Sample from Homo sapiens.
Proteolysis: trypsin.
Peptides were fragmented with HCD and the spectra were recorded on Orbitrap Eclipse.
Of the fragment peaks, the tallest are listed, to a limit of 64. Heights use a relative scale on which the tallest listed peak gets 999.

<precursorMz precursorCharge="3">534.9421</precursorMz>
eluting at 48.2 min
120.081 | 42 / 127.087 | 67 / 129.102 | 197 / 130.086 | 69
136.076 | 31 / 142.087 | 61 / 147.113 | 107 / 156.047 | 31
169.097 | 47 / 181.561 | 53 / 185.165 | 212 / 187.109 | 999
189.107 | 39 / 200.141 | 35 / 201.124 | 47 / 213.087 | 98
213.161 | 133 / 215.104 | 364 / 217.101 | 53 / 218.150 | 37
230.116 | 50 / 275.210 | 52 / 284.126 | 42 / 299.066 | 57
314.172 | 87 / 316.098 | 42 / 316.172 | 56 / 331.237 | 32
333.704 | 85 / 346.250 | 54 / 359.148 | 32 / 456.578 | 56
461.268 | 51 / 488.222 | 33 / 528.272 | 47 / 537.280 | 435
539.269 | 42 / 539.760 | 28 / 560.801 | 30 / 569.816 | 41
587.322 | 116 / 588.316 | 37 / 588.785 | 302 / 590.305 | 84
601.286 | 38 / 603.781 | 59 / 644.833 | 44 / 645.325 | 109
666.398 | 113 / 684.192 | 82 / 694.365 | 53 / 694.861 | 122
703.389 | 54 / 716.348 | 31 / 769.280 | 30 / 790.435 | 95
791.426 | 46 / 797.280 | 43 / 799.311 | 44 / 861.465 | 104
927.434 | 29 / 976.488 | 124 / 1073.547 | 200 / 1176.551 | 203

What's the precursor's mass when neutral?
M = (m/z − 1.00728) × 3 = 1601.804 Da.

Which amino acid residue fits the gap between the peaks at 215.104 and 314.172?
Delta = 99.068; match: valine (V) (residue mass 99.068).

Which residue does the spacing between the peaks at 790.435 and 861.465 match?
Measured gap 71.030 versus residue mass 71.037: a match to alanine (A).

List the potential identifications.
DVVICPDASLEDAKK
Confidence: secure
Lower-ranked matches: nothing close

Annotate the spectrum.
m/z 187.109: a2
m/z 537.280: y10++
m/z 215.104: b2
m/z 588.785: y11++
m/z 185.165: int VI-CO
m/z 1176.551: y11
m/z 1073.547: y10
m/z 129.102: y1-H2O
m/z 213.161: int VI
m/z 976.488: y9
m/z 694.861: y13++
m/z 645.325: y12++
m/z 147.113: y1
m/z 861.465: y8
m/z 213.087: int PD
m/z 790.435: y7
m/z 314.172: b3
m/z 590.305: y5
m/z 130.086: y1-NH3
m/z 316.172: int VIC
m/z 346.250: y3
m/z 703.389: y6
m/z 217.101: int IC
m/z 275.210: y2
m/z 461.268: y4
m/z 201.124: int SL
m/z 528.272: y10-H2O++
m/z 316.098: int CPD
m/z 284.126: int PDA
m/z 189.107: int IC-CO
m/z 200.141: int AK

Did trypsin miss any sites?
Missed after K14; count 1.

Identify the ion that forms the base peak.
The peak at m/z 187.109 comes from a2, that is, the first 2 residues (DV), charge 1+, minus CO.

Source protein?
Parkinson disease protein 7 (PARK7, Q99497), residues 49 to 63.